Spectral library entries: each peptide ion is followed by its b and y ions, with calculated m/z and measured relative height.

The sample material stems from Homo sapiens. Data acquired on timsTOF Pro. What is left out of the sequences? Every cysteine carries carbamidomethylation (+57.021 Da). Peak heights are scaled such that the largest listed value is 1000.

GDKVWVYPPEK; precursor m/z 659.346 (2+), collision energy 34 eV
373.208(708) <y3+>;
400.219(1000) <b4+>;
470.261(708) <y4+>;
586.298(375) <b5+>;
633.324(800) <y5+>;
685.367(608) <b6+>;
732.393(392) <y6+>;
848.430(550) <b7+>;
918.472(392) <y7+>

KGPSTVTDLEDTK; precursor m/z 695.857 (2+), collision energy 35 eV
248.160(414) <y2+>;
363.187(747) <y3+>;
471.256(802) <b5+>;
720.341(358) <y6+>;
786.399(1000) <b8+>;
821.389(593) <y7+>;
920.457(302) <y8+>;
1021.505(494) <y9+>;
1028.526(420) <b10+>;
1108.537(784) <y10+>;
1143.553(296) <b11+>;
1205.590(401) <y11+>;
1262.611(346) <y12+>

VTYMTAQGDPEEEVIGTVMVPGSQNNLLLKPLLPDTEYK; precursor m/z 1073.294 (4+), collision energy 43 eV
667.312(1000) <b6+>;
752.346(718) <y6+>;
795.371(427) <b7+>;
967.419(509) <b9+>;
993.549(91) <y17++>;
1070.586(855) <y19++>;
1075.567(582) <y9+>;
1120.120(509) <y20++>;
1185.641(991) <y21++>;
1203.662(818) <y10+>;
1285.699(782) <y23++>;
1314.209(700) <y24++>;
1451.599(491) <b13+>;
1550.668(728) <b14+>

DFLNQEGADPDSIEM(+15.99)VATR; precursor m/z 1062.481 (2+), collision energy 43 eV
347.204(790) <y3+>;
446.272(833) <y4+>;
593.308(1000) <y5+>;
618.288(702) <b5+>;
747.331(658) <b6+>;
875.389(675) <b8+>;
990.416(482) <b9+>;
1037.493(737) <y9+>;
1134.546(781) <y10+>;
1249.573(465) <y11+>;
1377.631(903) <y13+>

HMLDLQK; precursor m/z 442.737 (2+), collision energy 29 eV
269.107(309) <b2+>;
382.191(186) <b3+>;
388.255(262) <y3+>;
497.218(1000) <b4+>;
610.302(289) <b5+>;
616.366(236) <y5+>;
738.360(329) <b6+>;
747.407(223) <y6+>

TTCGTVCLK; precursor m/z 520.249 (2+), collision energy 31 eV
260.197(663) <y2+>;
420.228(1000) <y3+>;
519.296(513) <y4+>;
620.344(469) <y5+>;
677.365(694) <y6+>;
837.396(575) <y7+>;
938.443(500) <y8+>